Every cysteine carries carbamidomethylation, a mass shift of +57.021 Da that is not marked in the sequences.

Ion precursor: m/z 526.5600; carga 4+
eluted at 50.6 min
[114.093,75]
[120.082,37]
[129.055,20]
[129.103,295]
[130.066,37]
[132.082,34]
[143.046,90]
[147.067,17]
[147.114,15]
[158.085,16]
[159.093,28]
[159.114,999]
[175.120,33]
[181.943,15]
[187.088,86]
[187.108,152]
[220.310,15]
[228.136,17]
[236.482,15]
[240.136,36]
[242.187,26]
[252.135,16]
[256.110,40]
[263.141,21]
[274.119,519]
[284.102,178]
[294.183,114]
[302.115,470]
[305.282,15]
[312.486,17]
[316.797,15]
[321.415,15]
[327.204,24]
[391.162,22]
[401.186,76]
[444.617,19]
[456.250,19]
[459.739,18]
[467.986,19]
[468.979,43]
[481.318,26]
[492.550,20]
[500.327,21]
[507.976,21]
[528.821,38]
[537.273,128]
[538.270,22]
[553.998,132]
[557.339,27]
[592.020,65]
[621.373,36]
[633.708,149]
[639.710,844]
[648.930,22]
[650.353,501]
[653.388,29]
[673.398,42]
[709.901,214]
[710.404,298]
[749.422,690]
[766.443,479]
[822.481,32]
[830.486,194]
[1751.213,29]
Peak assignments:
* 175.120 = y1 +R
* 557.339 = y5
* 528.821 = y9++
* 709.901 = y12++ +NFT
* 766.443 = y13++ +I
* 830.486 = y14++ +K
* 553.998 = y14+++
* 639.710 = y17+++ +GSI
* 187.108 = b2 +SV
* 822.481 = b15++
* 159.114 = a2
* 228.136 = IN internal
* 242.187 = IK internal
* 120.082 = immonium F
* 710.404 = y12++ isotope
Top candidate: SVGSIKINFTPRVFPTALR - 0.90
Modified residues: none
Molecular formula: C97H159N27O25
Precursor neutral mass: 2102.211 Da
Order not shown by the fragments: S1-V2, G3-I5, N8-T10, P11-F14, T16-L18

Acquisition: Taxon: Homo sapiens. Enzyme: trypsin. Ions fragmented via HCD.